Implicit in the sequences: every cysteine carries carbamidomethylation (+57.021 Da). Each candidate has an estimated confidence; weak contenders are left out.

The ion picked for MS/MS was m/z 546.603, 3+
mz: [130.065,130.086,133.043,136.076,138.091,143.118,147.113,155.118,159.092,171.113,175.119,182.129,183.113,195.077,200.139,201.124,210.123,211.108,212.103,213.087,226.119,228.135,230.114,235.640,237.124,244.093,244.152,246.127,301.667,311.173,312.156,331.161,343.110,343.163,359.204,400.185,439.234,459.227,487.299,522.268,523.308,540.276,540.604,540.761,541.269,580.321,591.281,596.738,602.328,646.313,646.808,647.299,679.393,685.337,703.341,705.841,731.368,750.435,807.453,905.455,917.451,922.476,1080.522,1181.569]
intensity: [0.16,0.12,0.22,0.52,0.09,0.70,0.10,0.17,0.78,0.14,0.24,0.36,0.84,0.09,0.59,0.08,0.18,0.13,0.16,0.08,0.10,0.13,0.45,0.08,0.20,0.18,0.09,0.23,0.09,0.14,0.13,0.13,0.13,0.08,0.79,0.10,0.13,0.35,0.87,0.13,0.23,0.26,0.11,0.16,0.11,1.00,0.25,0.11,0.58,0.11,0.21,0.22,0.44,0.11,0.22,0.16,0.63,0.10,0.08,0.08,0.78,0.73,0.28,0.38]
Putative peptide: QVTQTYWEDKPSR - almost certain
Modified residues: none; Share of listed intensity explained: 63%; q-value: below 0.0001; Protein's organism: Mus musculus; Observed mass: 1636.787 Da; Order taken from the database: Q1-V2, T3-Q4, P11-S12
Identified fragments: {"y4": 487.299, "internal-VT-H2O": 183.113, "y3": 359.204, "imm(W)": 159.092, "y7": 917.451, "y6": 731.368, "a2": 200.139, "y5": 602.328, "imm(Y)": 136.076, "internal-TQ": 230.114, "y9": 1181.569, "y7++": 459.227, "y8": 1080.522, "b5-H2O": 540.276, "y9++": 591.281, "y1": 175.119, "b6-H2O": 703.341, "y10-NH3++": 646.808, "b2-H2O": 210.123, "y11++": 705.841, "y8++": 540.761, "internal-TQ-H2O": 212.103, "b3-H2O": 311.173, "b3-NH3": 312.156, "b4-H2O": 439.234, "b2-NH3": 211.108, "internal-TQT": 331.161, "b2": 228.135, "b5-NH3": 541.269, "precursor-H2O+++": 540.604, "y10-H2O++": 646.313, "y4++": 244.152, "y5++": 301.667, "internal-VT": 201.124, "y4-NH3++": 235.640}

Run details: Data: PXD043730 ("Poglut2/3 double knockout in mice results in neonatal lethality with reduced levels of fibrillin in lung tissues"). The origin of the sample is Mus musculus. Peptides were generated by digestion with trypsin. Note that the data were acquired on Q Exactive with HCD fragmentation.